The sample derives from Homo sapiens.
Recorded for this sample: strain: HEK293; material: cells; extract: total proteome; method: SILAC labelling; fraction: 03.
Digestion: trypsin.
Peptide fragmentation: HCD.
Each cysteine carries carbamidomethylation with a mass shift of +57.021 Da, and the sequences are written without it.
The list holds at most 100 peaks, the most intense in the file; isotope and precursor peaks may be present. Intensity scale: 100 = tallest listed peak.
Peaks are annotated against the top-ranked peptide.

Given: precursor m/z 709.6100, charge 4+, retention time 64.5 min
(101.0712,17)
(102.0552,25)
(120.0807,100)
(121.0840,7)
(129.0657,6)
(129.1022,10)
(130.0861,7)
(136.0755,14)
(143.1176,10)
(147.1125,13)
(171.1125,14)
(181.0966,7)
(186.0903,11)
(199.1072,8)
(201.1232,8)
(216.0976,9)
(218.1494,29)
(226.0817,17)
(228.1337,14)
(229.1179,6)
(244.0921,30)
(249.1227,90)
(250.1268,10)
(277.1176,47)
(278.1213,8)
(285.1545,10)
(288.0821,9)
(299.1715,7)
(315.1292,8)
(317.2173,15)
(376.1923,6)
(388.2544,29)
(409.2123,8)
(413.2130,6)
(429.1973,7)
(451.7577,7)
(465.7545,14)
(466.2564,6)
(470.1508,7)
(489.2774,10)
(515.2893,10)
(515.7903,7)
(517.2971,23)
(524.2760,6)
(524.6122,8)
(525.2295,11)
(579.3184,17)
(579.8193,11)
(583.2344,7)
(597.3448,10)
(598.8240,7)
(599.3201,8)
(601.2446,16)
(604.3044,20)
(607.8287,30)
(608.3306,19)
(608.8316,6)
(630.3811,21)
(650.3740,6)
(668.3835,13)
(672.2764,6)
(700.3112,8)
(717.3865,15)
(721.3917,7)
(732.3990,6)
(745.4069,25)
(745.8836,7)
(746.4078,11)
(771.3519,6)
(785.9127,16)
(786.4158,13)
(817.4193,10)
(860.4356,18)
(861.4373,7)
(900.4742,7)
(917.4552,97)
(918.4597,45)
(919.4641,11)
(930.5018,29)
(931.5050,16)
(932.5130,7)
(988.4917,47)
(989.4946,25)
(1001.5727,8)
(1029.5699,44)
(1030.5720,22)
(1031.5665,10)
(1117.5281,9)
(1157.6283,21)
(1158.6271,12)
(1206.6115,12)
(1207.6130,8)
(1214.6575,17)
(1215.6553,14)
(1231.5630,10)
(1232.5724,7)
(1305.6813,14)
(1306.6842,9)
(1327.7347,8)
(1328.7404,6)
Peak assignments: [(147.1125, "y1"), (218.1494, "y2"), (317.2173, "y3"), (388.2544, "y4"), (517.2971, "y5"), (630.3811, "y6"), (745.4069, "y7"), (860.4356, "y8"), (917.4552, "y9"), (988.4917, "y10"), (1117.5281, "y11"), (277.1176, "b2"), (1206.6115, "b10"), (1305.6813, "b11"), (745.8836, "b13 2+"), (129.1022, "y1-H2O"), (130.0861, "y1-NH3"), (201.1232, "y2-NH3"), (249.1227, "a2"), (129.0657, "int(AG)"), (143.1176, "int(GL-CO)"), (171.1125, "int(GL)"), (181.0966, "int(PT-H2O)"), (199.1072, "int(PT)"), (216.0976, "int(NE-CO)"), (226.0817, "int(NE-H2O)"), (228.1337, "int(VQ)"), (229.1179, "int(DL)"), (244.0921, "int(NE)"), (285.1545, "int(VQG)"), (288.0821, "int(GDD)"), (299.1715, "int(QGL)"), (315.1292, "int(NEA)"), (413.2130, "int(QGLN)"), (429.1973, "int(DLEA)"), (101.0712, "Q immonium"), (102.0552, "E immonium"), (120.0807, "F immonium"), (121.0840, "F immonium 13C"), (250.1268, "a2 13C"), (278.1213, "b2 13C"), (746.4078, "y7 13C"), (861.4373, "y8 13C"), (918.4597, "y9 13C"), (919.4641, "y9 13C2"), (989.4946, "y10 13C"), (1207.6130, "b10 13C"), (1306.6842, "b11 13C")]
Sequence: FEPTVFRDTLVQGLNEAGDDLEAVAK as its M+1 isotope (high, 90%)
Mods: none
Monoisotopic mass: 2833.4134 Da
Cleavages seen: 15 of 25
Neutral mass: 2834.411 Da (M+1 peak)